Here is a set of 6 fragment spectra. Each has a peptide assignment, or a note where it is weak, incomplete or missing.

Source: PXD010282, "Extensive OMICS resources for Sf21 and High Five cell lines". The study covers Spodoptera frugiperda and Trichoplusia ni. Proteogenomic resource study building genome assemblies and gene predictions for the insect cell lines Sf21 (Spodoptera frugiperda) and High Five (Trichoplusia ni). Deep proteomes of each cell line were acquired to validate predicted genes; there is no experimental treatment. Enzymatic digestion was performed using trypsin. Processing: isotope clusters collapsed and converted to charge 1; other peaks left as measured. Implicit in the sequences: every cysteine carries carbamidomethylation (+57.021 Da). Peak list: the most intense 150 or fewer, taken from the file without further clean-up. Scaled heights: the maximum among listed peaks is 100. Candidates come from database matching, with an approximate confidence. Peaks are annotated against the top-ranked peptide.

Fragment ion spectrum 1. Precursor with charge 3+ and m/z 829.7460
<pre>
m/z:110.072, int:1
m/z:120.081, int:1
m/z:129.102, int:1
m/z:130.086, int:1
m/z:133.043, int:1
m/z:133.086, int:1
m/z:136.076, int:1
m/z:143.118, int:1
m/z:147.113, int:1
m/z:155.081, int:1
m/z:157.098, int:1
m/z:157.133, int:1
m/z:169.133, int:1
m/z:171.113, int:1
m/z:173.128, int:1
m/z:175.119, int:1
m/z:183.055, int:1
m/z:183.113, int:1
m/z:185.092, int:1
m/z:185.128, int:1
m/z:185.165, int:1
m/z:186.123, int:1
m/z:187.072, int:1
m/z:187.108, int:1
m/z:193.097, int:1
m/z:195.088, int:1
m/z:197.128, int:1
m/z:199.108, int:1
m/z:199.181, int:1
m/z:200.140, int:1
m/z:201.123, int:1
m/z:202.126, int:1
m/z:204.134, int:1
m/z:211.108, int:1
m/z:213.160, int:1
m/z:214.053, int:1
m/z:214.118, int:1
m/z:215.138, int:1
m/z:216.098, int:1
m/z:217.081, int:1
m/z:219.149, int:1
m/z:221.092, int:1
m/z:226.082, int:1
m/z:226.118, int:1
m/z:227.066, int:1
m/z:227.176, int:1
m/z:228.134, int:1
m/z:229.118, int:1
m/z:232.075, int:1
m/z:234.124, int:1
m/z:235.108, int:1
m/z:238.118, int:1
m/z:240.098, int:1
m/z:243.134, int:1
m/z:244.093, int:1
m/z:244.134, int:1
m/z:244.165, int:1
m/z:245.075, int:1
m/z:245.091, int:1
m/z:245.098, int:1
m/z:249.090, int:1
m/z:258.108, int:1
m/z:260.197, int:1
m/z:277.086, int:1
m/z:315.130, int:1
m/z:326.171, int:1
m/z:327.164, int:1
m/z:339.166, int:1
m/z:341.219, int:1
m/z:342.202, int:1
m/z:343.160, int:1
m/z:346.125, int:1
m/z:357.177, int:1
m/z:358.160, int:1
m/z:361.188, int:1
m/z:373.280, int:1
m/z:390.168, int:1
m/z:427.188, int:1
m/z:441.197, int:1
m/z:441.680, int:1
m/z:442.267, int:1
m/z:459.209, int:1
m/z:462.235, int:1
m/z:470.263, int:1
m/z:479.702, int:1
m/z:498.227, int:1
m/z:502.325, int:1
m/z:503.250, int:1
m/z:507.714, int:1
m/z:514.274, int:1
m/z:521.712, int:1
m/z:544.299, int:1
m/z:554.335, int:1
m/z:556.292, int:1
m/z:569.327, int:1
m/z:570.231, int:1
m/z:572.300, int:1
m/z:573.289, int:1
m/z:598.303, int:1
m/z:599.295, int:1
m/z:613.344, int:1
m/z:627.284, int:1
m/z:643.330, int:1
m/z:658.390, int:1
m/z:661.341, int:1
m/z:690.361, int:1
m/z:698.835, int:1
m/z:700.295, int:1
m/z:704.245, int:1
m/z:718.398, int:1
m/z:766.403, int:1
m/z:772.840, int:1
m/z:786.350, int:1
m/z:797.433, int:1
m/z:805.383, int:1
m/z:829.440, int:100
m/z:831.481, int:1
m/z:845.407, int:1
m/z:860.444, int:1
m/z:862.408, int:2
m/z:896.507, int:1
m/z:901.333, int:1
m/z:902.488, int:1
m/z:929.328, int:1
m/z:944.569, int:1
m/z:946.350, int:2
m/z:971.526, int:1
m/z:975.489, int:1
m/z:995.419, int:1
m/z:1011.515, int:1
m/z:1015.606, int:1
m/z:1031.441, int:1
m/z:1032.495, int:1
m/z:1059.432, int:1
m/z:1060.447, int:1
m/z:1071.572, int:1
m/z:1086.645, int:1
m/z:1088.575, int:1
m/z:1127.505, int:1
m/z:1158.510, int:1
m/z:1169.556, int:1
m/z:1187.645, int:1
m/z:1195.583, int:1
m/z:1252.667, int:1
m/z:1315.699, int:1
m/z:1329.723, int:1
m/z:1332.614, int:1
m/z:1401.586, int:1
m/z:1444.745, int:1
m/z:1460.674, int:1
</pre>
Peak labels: [(147.11, "y1"), (260.20, "y2"), (373.28, "y3"), (502.33, "y4"), (718.40, "y6"), (831.48, "y7"), (944.57, "y8"), (1015.61, "y9"), (1086.65, "y10"), (1329.72, "y12"), (249.09, "b2"), (704.25, "b6"), (946.35, "b8"), (1059.43, "b9"), (1158.51, "b10"), (1401.59, "b12"), (129.10, "y1-18"), (130.09, "y1-17"), (185.09, "b2-64"), (929.33, "b8-17"), (521.71, "b9-17^2"), (221.09, "a2"), (1031.44, "a9"), (315.13, "int. NEA"), (343.16, "int. VNE"), (346.13, "int. SEE"), (459.21, "int. ISEE"), (110.07, "immonium H"), (133.04, "immonium C(cam)")]
Peptide: TM(ox)CAHSQNLVNEAAIISEELIK
Reliability: 99%
Lower-ranked matches: none

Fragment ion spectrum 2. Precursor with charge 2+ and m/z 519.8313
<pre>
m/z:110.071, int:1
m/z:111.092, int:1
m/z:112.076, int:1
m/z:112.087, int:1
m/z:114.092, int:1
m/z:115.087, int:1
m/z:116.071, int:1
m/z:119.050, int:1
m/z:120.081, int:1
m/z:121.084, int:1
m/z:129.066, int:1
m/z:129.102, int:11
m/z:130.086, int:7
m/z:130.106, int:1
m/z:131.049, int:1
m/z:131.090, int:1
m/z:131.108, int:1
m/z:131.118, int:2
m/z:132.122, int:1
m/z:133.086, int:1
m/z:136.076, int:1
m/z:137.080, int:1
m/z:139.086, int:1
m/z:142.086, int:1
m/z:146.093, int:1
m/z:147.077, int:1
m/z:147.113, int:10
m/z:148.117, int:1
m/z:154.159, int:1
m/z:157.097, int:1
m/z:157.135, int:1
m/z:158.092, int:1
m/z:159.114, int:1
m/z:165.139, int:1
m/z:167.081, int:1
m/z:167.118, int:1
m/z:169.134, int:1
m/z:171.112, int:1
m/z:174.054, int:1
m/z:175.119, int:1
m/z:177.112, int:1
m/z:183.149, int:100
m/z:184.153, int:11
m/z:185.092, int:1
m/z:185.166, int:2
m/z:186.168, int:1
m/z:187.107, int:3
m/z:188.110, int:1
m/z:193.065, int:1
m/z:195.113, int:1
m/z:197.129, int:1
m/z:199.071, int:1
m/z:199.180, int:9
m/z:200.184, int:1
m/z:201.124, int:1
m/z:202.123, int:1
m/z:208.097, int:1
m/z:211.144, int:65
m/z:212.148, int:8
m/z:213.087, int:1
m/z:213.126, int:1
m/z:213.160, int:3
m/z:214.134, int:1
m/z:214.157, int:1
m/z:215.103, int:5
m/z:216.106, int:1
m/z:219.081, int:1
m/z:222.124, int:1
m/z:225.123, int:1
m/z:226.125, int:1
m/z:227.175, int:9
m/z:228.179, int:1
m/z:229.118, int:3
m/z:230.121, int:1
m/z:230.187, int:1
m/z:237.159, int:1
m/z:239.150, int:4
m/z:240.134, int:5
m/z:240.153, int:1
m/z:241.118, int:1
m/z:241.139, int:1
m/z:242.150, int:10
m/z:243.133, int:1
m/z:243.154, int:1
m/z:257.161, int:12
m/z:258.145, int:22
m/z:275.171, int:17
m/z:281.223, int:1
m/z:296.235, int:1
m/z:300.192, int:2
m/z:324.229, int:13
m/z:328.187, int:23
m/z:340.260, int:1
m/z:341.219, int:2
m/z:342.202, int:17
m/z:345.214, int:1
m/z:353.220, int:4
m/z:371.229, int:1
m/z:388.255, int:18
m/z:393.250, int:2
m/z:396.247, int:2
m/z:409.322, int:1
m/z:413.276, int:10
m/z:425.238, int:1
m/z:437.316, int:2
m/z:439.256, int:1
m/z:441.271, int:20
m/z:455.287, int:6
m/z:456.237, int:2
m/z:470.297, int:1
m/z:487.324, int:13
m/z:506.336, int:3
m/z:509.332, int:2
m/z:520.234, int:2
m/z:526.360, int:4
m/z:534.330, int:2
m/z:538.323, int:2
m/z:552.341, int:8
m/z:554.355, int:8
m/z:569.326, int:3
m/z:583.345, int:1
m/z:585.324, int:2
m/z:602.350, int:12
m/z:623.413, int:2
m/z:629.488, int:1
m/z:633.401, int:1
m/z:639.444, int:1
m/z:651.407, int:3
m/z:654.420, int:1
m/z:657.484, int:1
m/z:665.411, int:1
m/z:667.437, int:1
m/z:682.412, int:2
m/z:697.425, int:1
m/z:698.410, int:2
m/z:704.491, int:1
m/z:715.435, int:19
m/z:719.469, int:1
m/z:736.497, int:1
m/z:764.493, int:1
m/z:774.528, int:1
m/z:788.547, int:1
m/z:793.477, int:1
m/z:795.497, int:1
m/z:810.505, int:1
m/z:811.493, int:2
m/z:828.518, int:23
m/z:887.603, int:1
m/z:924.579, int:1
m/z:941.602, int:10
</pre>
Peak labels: [(147.11, "y1"), (275.17, "y2"), (388.26, "y3"), (227.18, "b2"), (342.20, "b3"), (439.26, "b4"), (538.32, "b5"), (651.41, "b6"), (764.49, "b7"), (129.10, "y1-18"), (130.09, "y1-17"), (257.16, "y2-18"), (258.15, "y2-17"), (371.23, "y3-17"), (633.40, "b6-18"), (199.18, "a2"), (623.41, "a6"), (736.50, "a7"), (425.24, "int. LDPV"), (130.11, "y1-18+i"), (131.09, "y1-17+i"), (131.11, "y1-18+2i"), (148.12, "y1+i"), (200.18, "a2+i"), (228.18, "b2+i")]
Peptide: LLDPVIIQK
Reliability: 95%
Lower-ranked matches: none

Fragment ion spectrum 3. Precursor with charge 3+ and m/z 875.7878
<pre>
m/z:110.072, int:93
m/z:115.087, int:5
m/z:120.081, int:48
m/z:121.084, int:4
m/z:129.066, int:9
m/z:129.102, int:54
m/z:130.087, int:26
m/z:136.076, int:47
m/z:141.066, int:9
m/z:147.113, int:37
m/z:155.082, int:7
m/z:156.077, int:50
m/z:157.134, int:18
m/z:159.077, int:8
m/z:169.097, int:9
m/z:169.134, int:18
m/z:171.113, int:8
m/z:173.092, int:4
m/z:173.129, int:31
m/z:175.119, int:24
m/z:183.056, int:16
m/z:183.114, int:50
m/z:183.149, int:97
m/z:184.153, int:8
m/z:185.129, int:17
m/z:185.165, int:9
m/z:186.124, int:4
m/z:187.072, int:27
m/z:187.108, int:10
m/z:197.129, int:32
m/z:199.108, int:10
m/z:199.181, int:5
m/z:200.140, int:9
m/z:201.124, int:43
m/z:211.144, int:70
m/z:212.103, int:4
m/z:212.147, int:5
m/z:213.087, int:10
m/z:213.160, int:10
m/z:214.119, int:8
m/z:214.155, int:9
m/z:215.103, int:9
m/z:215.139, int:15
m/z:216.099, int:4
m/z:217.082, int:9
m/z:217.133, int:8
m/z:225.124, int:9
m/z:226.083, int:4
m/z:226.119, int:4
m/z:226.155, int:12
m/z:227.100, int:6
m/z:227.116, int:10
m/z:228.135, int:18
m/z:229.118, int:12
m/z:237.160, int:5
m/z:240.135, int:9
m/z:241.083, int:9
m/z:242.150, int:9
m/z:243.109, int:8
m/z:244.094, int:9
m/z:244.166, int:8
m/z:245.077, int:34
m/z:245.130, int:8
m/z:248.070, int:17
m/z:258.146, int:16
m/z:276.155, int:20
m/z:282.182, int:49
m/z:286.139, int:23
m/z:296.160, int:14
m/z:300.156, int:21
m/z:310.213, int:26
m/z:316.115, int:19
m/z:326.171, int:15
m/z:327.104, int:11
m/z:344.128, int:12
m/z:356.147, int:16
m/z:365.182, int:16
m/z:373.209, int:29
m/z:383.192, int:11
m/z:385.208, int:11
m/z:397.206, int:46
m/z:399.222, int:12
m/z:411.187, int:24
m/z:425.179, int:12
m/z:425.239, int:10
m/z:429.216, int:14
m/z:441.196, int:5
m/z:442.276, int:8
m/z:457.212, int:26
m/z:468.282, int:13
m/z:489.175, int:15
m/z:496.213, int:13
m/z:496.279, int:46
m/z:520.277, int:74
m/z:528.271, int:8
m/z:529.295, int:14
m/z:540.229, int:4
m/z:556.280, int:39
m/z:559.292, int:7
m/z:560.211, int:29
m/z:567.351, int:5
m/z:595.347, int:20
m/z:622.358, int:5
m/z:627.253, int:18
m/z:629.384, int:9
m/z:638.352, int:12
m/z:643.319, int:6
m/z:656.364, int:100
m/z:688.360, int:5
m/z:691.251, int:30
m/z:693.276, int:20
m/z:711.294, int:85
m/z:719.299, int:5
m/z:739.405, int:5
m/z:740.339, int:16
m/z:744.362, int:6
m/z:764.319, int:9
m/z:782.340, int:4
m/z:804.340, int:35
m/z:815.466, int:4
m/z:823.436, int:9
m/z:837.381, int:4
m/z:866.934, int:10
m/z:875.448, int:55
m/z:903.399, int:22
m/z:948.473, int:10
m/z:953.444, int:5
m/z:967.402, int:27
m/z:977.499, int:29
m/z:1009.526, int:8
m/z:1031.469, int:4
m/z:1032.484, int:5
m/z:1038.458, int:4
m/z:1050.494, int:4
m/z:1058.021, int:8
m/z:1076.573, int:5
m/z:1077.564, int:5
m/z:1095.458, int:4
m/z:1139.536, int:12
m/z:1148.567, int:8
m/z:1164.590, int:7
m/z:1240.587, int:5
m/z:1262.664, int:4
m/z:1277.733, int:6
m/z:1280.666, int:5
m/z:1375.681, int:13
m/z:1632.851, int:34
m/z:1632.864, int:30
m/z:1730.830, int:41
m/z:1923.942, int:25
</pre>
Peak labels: none
Peptide: not identified

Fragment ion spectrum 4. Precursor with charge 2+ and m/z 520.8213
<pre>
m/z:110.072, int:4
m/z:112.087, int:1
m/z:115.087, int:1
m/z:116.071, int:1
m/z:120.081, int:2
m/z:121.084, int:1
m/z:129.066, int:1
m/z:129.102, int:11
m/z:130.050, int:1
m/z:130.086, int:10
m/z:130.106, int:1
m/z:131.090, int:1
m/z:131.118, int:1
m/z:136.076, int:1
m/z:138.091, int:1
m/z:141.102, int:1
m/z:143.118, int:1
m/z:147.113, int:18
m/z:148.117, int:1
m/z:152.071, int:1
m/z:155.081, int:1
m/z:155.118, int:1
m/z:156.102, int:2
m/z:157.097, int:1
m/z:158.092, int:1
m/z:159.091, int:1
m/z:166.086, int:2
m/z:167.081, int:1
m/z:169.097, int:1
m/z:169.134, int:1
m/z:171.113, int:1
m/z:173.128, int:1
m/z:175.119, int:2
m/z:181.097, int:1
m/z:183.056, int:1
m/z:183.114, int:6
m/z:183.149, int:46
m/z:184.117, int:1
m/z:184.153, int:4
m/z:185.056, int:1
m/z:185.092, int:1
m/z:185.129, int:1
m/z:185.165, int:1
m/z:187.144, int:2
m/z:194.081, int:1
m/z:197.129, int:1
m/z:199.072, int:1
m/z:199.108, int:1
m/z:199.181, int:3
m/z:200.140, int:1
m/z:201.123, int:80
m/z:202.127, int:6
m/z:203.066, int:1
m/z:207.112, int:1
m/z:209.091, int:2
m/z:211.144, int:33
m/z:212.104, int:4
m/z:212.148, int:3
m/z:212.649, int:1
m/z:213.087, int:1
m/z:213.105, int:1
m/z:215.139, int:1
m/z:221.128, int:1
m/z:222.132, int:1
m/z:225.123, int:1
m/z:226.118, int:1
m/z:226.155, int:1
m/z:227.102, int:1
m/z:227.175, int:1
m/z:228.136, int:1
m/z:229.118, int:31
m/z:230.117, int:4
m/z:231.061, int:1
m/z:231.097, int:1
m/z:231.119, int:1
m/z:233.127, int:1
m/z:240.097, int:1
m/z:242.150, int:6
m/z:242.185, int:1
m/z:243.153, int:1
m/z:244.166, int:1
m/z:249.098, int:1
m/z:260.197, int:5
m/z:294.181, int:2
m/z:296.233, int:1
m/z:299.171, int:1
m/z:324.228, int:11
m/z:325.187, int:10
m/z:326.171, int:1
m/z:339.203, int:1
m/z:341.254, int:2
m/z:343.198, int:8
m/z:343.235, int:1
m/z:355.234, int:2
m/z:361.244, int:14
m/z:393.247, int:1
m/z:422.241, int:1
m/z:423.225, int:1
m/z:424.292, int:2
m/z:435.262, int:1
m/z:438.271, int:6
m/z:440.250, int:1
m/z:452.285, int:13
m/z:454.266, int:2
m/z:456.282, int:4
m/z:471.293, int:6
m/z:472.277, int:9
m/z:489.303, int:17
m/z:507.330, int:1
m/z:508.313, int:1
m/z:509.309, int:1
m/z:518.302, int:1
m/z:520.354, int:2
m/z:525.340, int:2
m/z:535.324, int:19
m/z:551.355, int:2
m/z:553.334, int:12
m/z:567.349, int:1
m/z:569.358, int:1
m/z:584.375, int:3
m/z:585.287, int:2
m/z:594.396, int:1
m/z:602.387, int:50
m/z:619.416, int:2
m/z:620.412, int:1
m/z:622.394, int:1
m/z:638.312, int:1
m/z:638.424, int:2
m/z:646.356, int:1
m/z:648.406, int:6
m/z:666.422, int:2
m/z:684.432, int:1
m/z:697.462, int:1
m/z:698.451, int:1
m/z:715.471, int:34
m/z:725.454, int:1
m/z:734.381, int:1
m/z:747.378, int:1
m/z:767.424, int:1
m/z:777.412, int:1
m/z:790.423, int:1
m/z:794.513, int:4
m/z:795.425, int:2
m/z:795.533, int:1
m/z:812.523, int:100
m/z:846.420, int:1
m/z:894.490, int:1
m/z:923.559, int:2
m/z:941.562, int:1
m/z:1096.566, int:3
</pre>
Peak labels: [(147.11, "y1"), (260.20, "y2"), (684.43, "y6"), (812.52, "y7"), (229.12, "b2"), (454.27, "b4"), (567.35, "b5"), (666.42, "b6"), (129.10, "y1-18"), (130.09, "y1-17"), (242.19, "y2-18"), (456.28, "y4-18"), (794.51, "y7-18"), (339.20, "b3-18"), (648.41, "b6-18"), (201.12, "a2"), (638.42, "a6"), (183.15, "int. PL-28"), (211.14, "int. PL"), (226.16, "int. KP"), (130.11, "y1-18+i"), (131.09, "y1-17+i"), (148.12, "y1+i"), (184.15, "int. PL-28+i"), (202.13, "a2+i"), (212.15, "int. PL+i")]
Peptide: DIKPLVDIK
Reliability: 35%
Lower-ranked matches: DIPKLVDIK (20%)
The peaks leave doubt about the order of one residue pair.

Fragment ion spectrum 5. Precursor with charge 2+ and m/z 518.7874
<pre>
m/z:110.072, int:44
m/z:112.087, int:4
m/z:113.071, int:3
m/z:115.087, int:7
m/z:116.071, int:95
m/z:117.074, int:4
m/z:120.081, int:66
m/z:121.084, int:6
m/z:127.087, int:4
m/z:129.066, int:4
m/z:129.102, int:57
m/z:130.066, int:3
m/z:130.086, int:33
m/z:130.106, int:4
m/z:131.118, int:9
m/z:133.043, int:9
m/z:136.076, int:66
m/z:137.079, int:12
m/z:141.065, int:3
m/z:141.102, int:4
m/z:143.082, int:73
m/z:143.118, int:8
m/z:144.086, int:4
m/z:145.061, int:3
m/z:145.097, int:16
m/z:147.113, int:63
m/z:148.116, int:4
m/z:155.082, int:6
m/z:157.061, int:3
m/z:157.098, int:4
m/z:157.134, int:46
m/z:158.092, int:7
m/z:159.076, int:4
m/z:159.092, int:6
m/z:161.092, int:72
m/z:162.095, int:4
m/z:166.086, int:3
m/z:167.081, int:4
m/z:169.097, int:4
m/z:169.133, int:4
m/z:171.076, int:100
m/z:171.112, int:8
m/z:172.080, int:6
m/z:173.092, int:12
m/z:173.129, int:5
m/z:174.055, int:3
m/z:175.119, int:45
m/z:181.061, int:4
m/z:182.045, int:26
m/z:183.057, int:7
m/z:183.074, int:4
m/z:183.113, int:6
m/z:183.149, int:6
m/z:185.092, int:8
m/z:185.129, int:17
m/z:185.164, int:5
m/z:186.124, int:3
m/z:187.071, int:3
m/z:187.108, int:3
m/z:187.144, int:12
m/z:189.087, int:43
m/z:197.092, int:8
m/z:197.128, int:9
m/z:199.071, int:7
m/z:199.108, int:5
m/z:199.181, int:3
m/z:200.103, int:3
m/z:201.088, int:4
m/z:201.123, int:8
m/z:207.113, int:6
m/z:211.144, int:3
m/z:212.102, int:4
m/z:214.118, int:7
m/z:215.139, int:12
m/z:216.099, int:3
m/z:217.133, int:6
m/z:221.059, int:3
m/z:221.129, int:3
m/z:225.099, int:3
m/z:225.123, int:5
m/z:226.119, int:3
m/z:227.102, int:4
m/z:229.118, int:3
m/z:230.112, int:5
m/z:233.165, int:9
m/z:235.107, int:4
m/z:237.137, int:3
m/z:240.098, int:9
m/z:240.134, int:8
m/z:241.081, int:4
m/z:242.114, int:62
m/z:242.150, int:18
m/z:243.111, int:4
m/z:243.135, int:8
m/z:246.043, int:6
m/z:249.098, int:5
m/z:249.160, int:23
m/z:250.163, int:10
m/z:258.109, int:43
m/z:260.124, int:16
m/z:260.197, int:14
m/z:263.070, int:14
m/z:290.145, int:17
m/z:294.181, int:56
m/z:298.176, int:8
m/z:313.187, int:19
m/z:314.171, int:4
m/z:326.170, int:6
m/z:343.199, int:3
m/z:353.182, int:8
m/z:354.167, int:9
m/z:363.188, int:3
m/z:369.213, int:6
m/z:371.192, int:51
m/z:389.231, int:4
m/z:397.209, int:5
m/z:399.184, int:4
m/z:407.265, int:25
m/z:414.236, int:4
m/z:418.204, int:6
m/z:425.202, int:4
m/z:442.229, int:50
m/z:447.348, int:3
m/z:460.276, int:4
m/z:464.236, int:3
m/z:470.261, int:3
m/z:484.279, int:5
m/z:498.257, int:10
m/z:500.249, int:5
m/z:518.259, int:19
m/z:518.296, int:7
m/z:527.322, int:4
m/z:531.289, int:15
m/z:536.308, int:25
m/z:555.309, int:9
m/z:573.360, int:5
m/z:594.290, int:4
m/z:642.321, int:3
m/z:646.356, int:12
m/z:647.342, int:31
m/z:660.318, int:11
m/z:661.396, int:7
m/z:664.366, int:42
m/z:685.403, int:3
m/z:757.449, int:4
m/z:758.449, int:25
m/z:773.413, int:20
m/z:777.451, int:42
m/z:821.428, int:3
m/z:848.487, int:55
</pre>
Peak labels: none
Peptide: no peptide assigned

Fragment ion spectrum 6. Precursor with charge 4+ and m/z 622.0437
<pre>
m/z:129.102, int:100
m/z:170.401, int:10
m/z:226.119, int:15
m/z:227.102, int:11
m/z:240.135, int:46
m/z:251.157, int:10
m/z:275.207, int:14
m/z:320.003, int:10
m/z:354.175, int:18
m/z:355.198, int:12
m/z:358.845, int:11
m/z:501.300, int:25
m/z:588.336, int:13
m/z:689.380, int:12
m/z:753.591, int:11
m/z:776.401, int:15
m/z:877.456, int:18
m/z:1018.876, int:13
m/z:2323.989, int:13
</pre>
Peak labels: [(275.21, "y2"), (501.30, "y4"), (251.16, "y4^2"), (588.34, "y5"), (689.38, "y6"), (776.40, "y7"), (877.46, "y8"), (355.20, "b3"), (129.10, "y1-18"), (240.14, "b2-18"), (226.12, "int. PQ"), (227.10, "int. EP"), (354.18, "int. PQQ")]
Peptide: KEPQQPQHEM(ox)ETETSTSPEKK
Reliability: 90%
Lower-ranked matches: none